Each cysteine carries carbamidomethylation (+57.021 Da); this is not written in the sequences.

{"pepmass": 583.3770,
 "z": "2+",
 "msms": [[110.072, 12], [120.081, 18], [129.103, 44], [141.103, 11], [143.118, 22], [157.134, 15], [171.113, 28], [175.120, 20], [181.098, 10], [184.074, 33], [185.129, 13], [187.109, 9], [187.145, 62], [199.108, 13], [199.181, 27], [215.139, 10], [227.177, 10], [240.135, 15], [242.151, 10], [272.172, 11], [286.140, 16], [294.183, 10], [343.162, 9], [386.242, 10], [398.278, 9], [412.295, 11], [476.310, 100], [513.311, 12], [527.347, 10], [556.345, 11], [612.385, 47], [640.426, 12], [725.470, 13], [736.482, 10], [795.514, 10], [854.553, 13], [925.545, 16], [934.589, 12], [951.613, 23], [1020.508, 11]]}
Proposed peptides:
1) TLPTLIVRPR (confidence 99%)
Modified residues: none
Elemental formula: C53H96N16O13
Calculated mass: 1164.7343 Da
Error: +4.4 ppm
Intensity explained: 39%
Backbone bonds with an ion: 6 of 9
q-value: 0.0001
Protein's organism: Neurospora crassa
Measured neutral mass: 1164.739 Da
Order taken from the database: T1-L2, T4-L5, V7-R8
Marked peaks: y8(2+) = 476.310, a2 = 187.145, y8 = 951.613, y1 = 175.120, y7 = 854.553, y8-NH3 = 934.589, y5 = 640.426, y2 = 272.172, y4 = 527.347, b2 = 215.139, b3-H2O = 294.183, y6-NH3 = 736.482

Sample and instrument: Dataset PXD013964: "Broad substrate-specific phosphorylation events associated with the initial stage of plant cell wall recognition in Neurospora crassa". Sample species: Neurospora crassa. Recorded for this sample: strain: FGSC 2489; genotype: wild type; medium: Vogel's salts, pre-grown on 2% sucrose; treatment: D-xylose; dose: 2 mM; time: 2 minute. The proteins were cleaved with trypsin. The peptides were measured on Q Exactive.